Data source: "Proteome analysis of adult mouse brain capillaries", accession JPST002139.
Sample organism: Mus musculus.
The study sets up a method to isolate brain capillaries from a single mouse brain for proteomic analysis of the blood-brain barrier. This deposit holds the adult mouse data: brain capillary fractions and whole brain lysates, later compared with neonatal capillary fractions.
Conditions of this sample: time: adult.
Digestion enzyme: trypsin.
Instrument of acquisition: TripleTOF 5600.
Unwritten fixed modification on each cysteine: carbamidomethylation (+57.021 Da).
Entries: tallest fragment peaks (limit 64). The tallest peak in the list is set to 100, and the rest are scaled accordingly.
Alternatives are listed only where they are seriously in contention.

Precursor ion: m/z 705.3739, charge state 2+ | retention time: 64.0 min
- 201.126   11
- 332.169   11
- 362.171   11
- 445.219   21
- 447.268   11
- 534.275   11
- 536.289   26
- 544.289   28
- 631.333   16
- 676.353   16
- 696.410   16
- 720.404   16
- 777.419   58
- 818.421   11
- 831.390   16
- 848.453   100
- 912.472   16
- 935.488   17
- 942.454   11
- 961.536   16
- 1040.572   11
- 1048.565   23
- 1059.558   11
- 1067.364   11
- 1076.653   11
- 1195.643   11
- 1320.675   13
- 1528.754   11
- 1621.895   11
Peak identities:
536.289 → y5
720.404 → y7
777.419 → y8
848.453 → y9
961.536 → y10
1048.565 → y11
1195.643 → y12
362.171 → b3
1059.558 → b11
Shortlist:
  VDFSLAGALNAGFK - 99%
Calculated monoisotopic mass: 1408.7351 Da; Mass error: -1.3 ppm; Intensity explained: 49%; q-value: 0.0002; Protein match: Glial fibrillary acidic protein (Gfap, P03995); Residues: 47-60; Protein's organism: Mus musculus; Order not fixed by the main ion series: V1-D2, A8-L9, N10-A11, G12-K14